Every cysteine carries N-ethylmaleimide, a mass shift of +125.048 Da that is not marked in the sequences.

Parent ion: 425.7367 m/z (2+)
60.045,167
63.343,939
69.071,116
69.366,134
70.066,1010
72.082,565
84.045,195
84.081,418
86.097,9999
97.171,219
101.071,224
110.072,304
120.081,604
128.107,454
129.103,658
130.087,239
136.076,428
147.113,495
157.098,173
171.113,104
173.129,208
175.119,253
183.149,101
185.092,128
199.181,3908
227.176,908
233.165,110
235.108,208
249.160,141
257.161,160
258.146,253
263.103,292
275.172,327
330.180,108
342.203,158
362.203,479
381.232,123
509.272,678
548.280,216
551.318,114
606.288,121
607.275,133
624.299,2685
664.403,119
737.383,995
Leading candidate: LLDFSQK (confidence 99%)
Modified residues: none | Chemical formula: C39H63N9O12 | Calculated mass: 849.4596 Da | Explained intensity: 80% | Cleavages seen: 6 of 6 | From protein: Exportin-1 (emb, Q9TVM2) | Measured neutral mass: 849.459 Da | Residues whose order the peaks leave open: none
Interpreted peaks:
60.045 imm(S)
84.045 imm(Q-NH3)
84.081 imm(K-NH3)
86.097 imm(L/I)
101.071 imm(Q)
120.081 imm(F)
129.103 y1-H2O
130.087 y1-NH3
147.113 y1
199.181 a2
227.176 b2
235.108 int FS
257.161 y2-H2O
258.146 y2-NH3
263.103 int DF
275.172 y2
342.203 b3
362.203 y3
509.272 y4
606.288 y5-H2O
607.275 y5-NH3
624.299 y5
737.383 y6

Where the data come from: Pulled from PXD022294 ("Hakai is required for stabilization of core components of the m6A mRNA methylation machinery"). The origin of the sample is Drosophila melanogaster. S2R+ cells depleted by dsRNA over 6 days, MG132 for 6 h before RIPA lysis; SILAC heavy/light lysates mixed 1:1, in-gel trypsin digestion, C18 StageTips; LC-MS/MS on Q Exactive Plus, MaxQuant quantification. Sample conditions: strain: S2R+; material: cells; genotype: control knockdown (lacZ dsRNA). Proteins were subjected to digestion with trypsin. Fragmentation: HCD; instrument: Q Exactive Plus.